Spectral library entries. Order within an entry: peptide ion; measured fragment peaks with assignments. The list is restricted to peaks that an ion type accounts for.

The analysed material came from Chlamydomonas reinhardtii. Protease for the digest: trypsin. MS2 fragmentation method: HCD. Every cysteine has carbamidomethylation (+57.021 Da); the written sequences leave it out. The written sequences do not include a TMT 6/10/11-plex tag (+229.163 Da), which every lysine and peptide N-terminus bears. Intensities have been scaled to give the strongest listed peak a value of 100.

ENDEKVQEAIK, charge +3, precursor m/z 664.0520
230.169	100	tag ion
331.216	6	a1
359.211	18	b1
376.274	61	y1
473.254	6	b2
489.359	24	y2
537.792	30	b5 2+
560.395	23	y3
587.330	4	b6 2+
588.280	33	b3
637.411	4	y7 2+
651.354	22	b7 2+
658.046	12	precursor-H2O 3+
658.376	22	precursor-NH3 3+
689.436	21	y4
701.935	24	y8 2+
715.876	32	b8 2+
717.321	12	b4
751.393	25	b9 2+
759.441	4	y9 2+
800.469	11	y5-NH3
807.942	13	b10 2+
816.467	5	y10 2+
817.495	18	y5
Match probability: 99%

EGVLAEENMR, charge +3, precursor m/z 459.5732
112.087	9	imm R-NH3
158.092	10	y1-NH3
173.091	10	internal AE-CO
175.118	44	y1
201.086	10	internal AE
226.081	3	internal EN-H2O
230.169	19	tag ion
241.081	7	internal EE-H2O
244.092	5	internal EN
259.091	3	internal EE
289.132	6	y2-NH3
306.158	7	y2
331.216	7	a1
355.123	8	internal EEN-H2O
359.211	22	b1
373.134	3	internal EEN
388.238	9	a2
403.174	9	y3-NH3
416.232	79	b2
420.200	18	y3
487.306	65	a3
515.300	100	b3
531.232	6	y4-H2O
532.217	3	y4-NH3
549.242	27	y4
600.389	7	a4
628.383	38	b4
660.274	9	y5-H2O
678.285	25	y5
699.420	6	b5
749.321	25	y6
Match probability: 99%